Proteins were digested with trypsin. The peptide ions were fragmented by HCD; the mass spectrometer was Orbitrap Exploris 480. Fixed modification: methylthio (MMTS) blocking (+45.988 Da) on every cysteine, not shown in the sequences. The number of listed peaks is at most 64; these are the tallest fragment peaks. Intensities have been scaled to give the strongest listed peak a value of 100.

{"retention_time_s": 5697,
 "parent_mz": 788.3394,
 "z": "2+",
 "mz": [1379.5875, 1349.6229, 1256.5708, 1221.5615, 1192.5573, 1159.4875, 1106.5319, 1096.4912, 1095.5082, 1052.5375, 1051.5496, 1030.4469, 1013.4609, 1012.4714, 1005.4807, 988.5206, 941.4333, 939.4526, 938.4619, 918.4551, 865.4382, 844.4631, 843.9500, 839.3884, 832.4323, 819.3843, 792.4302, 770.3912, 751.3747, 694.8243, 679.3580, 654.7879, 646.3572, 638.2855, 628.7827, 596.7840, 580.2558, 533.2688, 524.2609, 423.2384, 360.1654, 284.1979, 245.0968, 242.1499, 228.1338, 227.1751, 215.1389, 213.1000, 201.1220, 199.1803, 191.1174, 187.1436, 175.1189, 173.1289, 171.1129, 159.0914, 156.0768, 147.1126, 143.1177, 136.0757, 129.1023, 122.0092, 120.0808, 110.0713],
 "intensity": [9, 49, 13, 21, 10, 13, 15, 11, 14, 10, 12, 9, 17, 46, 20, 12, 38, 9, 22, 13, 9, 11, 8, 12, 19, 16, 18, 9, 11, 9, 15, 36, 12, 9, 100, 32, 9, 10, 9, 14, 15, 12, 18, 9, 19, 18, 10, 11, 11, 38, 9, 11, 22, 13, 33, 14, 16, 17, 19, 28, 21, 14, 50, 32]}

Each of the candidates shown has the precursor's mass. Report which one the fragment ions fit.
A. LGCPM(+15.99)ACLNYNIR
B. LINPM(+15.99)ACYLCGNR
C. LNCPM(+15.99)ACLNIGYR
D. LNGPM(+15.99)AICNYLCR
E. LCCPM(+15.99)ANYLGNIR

A, peptide LGCPM(+15.99)ACLNYNIR. Totals of matched b and y ions: 8 for A, 2 for B, 2 for C, 2 for D and 1 for E.

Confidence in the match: very high
Annotated peaks: 175.1189 = y1; 679.3580 = y5; 792.4302 = y6; 941.4333 = y7; 1012.4714 = y8; 580.2558 = y9++; 628.7827 = y10++; 171.1129 = b2; 1095.5082 = y9-CH4SO; 1192.5573 = y10-CH4SO; 596.7840 = y10-CH4SO++; 143.1177 = a2; 136.0757 = Y immonium